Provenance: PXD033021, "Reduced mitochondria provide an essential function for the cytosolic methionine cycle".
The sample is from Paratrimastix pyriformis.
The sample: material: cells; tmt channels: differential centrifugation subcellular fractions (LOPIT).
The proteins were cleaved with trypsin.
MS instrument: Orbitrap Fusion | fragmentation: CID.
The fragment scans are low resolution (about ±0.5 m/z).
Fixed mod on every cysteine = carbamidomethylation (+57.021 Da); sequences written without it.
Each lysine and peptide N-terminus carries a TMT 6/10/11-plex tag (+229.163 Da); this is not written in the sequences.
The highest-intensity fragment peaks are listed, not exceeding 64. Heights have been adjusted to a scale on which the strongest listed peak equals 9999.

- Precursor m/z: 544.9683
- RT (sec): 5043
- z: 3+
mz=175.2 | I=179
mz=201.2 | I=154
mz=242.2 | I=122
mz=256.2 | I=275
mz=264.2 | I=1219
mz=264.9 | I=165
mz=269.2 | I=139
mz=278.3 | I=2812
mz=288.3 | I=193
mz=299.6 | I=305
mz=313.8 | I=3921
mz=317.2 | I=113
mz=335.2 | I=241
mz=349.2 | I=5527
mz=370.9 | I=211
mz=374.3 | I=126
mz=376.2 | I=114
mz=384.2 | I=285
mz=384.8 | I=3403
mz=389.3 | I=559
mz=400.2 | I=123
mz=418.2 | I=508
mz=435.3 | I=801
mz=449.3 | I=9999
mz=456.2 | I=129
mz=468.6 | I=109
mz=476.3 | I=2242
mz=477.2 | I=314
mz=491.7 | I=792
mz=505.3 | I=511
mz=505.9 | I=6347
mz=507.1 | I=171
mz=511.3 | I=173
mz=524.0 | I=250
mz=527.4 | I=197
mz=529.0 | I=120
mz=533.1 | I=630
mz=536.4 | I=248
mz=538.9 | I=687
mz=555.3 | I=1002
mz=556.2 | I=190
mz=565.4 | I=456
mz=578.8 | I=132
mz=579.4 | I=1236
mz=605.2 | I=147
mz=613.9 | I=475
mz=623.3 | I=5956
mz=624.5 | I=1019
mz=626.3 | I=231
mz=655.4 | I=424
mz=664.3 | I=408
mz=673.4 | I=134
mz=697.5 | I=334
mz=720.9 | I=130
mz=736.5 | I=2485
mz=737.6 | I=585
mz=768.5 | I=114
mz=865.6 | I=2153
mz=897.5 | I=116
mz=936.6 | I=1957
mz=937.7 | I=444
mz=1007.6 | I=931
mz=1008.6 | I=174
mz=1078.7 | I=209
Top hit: STHAAAELFSTIR [99%]
Calculated mass: 1631.8834 Da
Mass error: -0.2 ppm
Matched intensity: 82%
Backbone bonds with an ion: 9 of 12
Source protein: Large subunit ribosomal protein L37A (PAPYR_6528, A0ABQ9YMS9)
Species: Paratrimastix pyriformis
Neutral mass: 1631.883 Da
Termini: one end was not made by the enzyme
Fragment ions:
* 278.3 = b3²⁺
* 313.8 = b4²⁺
* 349.2 = b5²⁺
* 384.8 = b6²⁺
* 389.3 = y3
* 418.2 = b2
* 449.3 = b7²⁺
* 476.3 = y4
* 477.2 = y4 iso1
* 505.9 = b8²⁺
* 555.3 = b3
* 556.2 = b3 iso1
* 579.4 = b9²⁺
* 613.9 = b10-H2O²⁺
* 623.3 = y5 or b10²⁺
* 626.3 = b4
* 697.5 = b5
* 736.5 = y6
* 737.6 = y6 iso1
* 865.6 = y7
* 897.5 = b7
* 936.6 = y8
* 937.7 = y8 iso1
* 1007.6 = y9
* 1008.6 = y9 iso1
* 1078.7 = y10